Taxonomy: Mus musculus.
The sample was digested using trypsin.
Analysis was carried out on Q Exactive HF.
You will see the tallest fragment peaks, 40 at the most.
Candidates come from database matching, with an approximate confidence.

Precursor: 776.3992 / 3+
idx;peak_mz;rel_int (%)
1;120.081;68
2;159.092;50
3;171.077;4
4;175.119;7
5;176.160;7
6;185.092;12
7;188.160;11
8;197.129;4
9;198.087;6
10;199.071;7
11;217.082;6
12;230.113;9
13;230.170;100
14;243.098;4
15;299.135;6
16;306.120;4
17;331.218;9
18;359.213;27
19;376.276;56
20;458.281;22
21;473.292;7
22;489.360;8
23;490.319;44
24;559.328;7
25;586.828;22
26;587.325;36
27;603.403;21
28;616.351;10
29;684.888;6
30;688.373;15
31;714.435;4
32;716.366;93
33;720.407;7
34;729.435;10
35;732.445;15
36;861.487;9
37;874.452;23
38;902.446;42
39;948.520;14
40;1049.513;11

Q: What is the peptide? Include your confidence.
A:
1. (tmt)-EVEEWFTTQSEELNK(tmt): 99%

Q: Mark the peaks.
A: y1 +K(tmt) = 376.276; y2 +N = 490.319; y3 +L = 603.403; y4 +E = 732.445; y5 +E = 861.487; y6 +S = 948.520; b1 +(tmt)-E = 359.213; b2 +V = 458.281; b3 +E = 587.325; b4 +E = 716.366; b5 +W = 902.446; b6 +F = 1049.513; y2-NH3 = 473.292; y4-H2O = 714.435; a1 = 331.218; a3 = 559.328; a4 = 688.373; a5 = 874.452; internal SE-H2O = 199.071; internal SE = 217.082; internal TQ = 230.113; F immonium = 120.081; W immonium = 159.092; cleaved tag = 230.170

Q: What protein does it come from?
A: Keratin, type I cuticular Ha4 (Krt34, Q9D646), residues 242 to 256.

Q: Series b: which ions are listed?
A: b1, b2, b3, b4, b5 and b6.

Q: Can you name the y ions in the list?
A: y1, y2, y3, y4, y5 and y6.